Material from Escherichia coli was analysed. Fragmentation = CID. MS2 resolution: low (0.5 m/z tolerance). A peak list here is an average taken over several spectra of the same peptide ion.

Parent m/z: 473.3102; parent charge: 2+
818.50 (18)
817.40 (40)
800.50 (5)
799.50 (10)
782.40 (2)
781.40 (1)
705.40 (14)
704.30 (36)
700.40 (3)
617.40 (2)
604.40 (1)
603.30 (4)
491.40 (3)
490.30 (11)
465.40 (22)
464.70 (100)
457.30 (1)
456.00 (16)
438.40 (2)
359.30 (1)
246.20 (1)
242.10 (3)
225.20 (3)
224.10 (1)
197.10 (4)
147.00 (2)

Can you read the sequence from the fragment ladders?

A precursor at m/z 473.3102 with charge 2+ means a neutral mass of 944.606 Da.

y series, read from the C-terminus, beginning at water plus a proton (19.018):
y1 147.00: +127.98 = K/Q
y2 246.20: +99.20 = V
y4 490.30: +244.10 = a gap (could be D + E, or F + P, or L/I + M, or M(+15.99) + P, in either order)
y5 603.30: +113.00 = L/I
y6 704.30: +101.00 = T
y7 817.40: +113.10 = L/I
Mass difference, last y ion to MH+: 128.21 = K/Q

Starting from a proton (1.007), the b series reads from the N-terminus:
b2 242.10: +241.09 = a gap (could be K/Q + L/I, in either order)
b 700.40: +458.30 = an unassigned stretch
b 799.50: +99.10 = V
MH+ minus water minus the last b ion: 128.10 = K/Q

These steps get as far as (K/Q)LTL(244.10 Da)V(K/Q), leaving the gaps open. Mass does not tell L from I, so L stands for either.

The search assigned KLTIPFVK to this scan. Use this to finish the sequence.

244.10: PF, 244.121 by calculation
Its calculated mass is 944.606 Da, and the precursor gives 944.606.

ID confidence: 99%
Fragment annotation:
ion	m/z
y1	147.00
b2-H2O	224.10
b2-NH3	225.20
b2	242.10
y2	246.20
precursor-H2O++	464.70
y4	490.30
y4 iso1	491.40
y5	603.30
y5 iso1	604.40
b6	700.40
y6	704.30
y6 iso1	705.40
b7-H2O	781.40
b7-NH3	782.40
b7	799.50
y7	817.40
y7 iso1	818.50